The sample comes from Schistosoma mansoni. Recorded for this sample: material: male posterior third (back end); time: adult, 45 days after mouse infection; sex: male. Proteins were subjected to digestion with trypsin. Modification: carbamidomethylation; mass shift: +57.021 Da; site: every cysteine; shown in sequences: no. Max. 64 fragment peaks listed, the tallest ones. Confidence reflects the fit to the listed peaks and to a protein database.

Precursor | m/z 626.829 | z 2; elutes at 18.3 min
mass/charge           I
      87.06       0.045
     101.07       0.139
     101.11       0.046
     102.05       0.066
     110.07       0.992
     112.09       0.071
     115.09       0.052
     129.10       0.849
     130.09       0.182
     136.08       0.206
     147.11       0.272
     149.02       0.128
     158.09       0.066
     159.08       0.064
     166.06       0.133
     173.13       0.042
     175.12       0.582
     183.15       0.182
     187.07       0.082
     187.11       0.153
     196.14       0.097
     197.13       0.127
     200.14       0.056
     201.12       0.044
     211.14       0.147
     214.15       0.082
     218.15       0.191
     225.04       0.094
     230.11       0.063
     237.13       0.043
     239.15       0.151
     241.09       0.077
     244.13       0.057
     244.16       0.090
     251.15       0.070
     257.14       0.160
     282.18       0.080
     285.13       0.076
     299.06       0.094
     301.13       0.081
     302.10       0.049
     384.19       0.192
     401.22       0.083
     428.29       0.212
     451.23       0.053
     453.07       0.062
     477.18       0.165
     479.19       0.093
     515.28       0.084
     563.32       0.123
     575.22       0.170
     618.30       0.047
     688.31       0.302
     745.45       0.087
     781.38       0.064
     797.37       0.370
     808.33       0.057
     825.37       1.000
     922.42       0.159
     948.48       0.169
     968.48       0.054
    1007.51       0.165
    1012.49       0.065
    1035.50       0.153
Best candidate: RCEELHPLAK
Probability correct: 99%
Elemental formula: C53H89N17O16S
Calculated mass: 1251.6394 Da
Intensity explained: 53%
Backbone bonds with an ion: 6 of 9
Measured neutral mass: 1251.643 Da
What each peak is: 101.11 imm(K) | 102.05 imm(E) | 110.07 imm(H) | 112.09 imm(R-NH3) | 129.10 y_1-H2O+ | 130.09 y_1-NH3+ | 147.11 y_1+ | 200.14 y_2-H2O+ | 201.12 y_2-NH3+ | 218.15 y_2+ | 282.18 int. PLA | 428.29 y_4+ | 575.22 b_4+ | 688.31 b_5+ | 797.37 a_6+ | 808.33 b_6-NH3+ | 825.37 b_6+ | 922.42 b_7+ | 1007.51 a_8+ | 1035.50 b_8+